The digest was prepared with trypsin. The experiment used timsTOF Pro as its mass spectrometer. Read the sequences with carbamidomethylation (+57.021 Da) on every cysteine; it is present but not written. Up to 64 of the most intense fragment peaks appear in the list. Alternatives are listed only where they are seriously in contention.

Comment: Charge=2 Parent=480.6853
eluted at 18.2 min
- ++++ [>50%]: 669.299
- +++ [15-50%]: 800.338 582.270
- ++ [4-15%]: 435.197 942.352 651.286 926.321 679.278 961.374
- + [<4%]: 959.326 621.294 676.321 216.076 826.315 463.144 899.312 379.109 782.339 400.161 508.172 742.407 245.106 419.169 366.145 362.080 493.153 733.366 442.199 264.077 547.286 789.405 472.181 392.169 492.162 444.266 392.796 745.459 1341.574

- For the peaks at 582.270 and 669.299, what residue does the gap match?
  Observed 87.029, residue mass 87.032, matched to serine (S).

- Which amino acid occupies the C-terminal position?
  Residue: arginine (R).

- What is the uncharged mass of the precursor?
  Result 959.356 Da; calc: (m/z − 1.00728) × 2.

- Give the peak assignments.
  435.197: y3+
582.270: y4+
669.299: y5+
800.338: y6+
379.109: b3+
651.286: y5-H2O+
366.145: int MSF

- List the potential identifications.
  CMSFMER
ID confidence: 99%